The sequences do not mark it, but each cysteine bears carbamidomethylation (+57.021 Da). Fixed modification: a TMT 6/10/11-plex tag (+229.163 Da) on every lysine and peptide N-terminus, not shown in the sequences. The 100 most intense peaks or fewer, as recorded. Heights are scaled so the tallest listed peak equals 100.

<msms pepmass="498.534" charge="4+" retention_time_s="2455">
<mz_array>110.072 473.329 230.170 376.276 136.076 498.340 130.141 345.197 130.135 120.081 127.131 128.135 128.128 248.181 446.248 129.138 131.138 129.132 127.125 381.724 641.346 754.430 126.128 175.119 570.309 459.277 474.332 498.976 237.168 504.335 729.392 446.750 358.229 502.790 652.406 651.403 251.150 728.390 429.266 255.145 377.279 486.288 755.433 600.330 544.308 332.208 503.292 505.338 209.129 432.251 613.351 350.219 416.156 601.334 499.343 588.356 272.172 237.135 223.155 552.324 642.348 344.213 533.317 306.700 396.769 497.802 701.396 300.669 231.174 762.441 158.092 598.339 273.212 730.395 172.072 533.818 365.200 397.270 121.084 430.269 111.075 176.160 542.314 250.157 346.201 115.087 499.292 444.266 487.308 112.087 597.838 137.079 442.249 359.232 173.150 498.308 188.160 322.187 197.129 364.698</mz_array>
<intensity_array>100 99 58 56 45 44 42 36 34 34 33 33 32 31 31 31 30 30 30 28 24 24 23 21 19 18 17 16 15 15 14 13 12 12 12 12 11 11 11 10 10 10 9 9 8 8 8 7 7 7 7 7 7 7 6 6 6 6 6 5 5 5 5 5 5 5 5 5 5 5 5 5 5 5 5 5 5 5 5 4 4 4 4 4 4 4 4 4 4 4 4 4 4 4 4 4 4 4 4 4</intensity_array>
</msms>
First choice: DPQALHLVHYDPK (confidence 99%)
Molecular formula: C86[13C]8H145N21[15N]2O24
Intensity explained: 66%
Neutral mass: 1990.107 Da
Peak identities: imm H at 110.072, y(2)+ at 473.329, intact tag at 230.170, y(1)+ at 376.276, imm Y at 136.076, reporter at 130.141, b(1)+ at 345.197, reporter at 130.135, reporter at 127.131, reporter at 128.135, reporter at 128.128, b(6)++ at 446.248, reporter at 129.138, reporter at 131.138, reporter at 129.132, reporter at 127.125, b(4)+ at 641.346, b(5)+ at 754.430, reporter at 126.128, b(3)+ at 570.309, y(2)+ iso1 at 474.332, y(2)++ at 237.168, b(6)++ iso1 at 446.750, b(7)++ at 502.790, LH internal at 251.150, y(1)+ iso1 at 377.279, b(5)+ iso1 at 755.433, b(7)++ iso1 at 503.292, a(4)+ at 613.351, HLV internal at 350.219, HYD internal at 416.156, y(3)+ at 588.356, VH internal at 237.135, LH-CO internal at 223.155, b(8)++ at 552.324, b(4)+ iso1 at 642.348, intact tag iso1 at 231.174, imm H iso1 at 111.075, a(3)+ at 542.314, b(1)+ iso1 at 346.201, imm Y iso1 at 137.079, b(2)+ at 442.249, ALH internal at 322.187
Probable second peptide in the scan: QAGNQLFQK/3 at m/z 497.96, with b(2)+ at 429.266, b(3)+ at 486.288, y(2)+ at 504.335, b(4)+ at 600.330, y(3)+ at 651.403, b(5)+ at 728.390

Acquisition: The sample derives from Synechococcus elongatus PCC 7942 = FACHB-805. Protein pellets digested with trypsin in ammonium bicarbonate/trifluoroethanol after TCEP/iodoacetamide; C18 StageTip cleanup; TMT labelling, pooled, SepPak cleanup; nanoLC C18 125 min gradient; Q Exactive HF-X, top-10 HCD. Sample details: strain: PCC 7942. The peptides come from proteins digested with trypsin.